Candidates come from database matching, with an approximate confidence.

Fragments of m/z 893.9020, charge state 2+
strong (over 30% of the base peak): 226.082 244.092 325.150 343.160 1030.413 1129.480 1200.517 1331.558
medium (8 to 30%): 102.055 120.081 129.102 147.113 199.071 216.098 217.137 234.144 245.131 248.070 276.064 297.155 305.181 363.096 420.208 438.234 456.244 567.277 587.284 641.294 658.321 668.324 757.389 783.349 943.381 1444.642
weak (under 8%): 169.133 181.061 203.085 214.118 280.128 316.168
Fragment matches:
* 147.113 = y1
* 234.144 = y2
* 305.181 = y3
* 420.208 = y4
* 567.277 = y5
* 668.324 = y6
* 783.349 = y7
* 943.381 = y8
* 1030.413 = y9
* 1129.480 = y10
* 1200.517 = y11
* 1331.558 = y12
* 1444.642 = y13
* 244.092 = b2
* 343.160 = b3
* 456.244 = b4
* 587.284 = b5
* 658.321 = b6
* 757.389 = b7
* 129.102 = y1-H2O
* 226.082 = b2-H2O
* 325.150 = b3-H2O
* 438.234 = b4-H2O
* 641.294 = b6-NH3
* 102.055 = a1
* 216.098 = a2
* 203.085 = MA internal
* 214.118 = NV internal
* 217.137 = LM-CO internal
* 245.131 = LM internal
* 248.070 = SC[Carbamidomethyl] internal
* 276.064 = C[Carbamidomethyl]D internal
* 316.168 = LMA internal
* 363.096 = SC[Carbamidomethyl]D internal
* 120.081 = immonium F
Possible peptides:
1) ENVLMAVSC[Carbamidomethyl]DTFDASK | 0.99
Modifications: carbamidomethylation on C9; Elemental formula: C74H119N19O28S2; Precursor mass error: -1.1 ppm; Share of listed intensity explained: 92%; Precursor neutral mass: 1785.789 Da; Stretches of unproven order: E1-N2

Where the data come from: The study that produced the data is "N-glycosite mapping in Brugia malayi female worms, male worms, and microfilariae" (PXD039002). Sampled organism(s): Brugia malayi. The sample: material: whole worms; time: adult male; treatment: PNGase F deglycosylation in 18O water; extract: total tryptic peptides (no enrichment). The protease here was trypsin. Acquired on Q Exactive.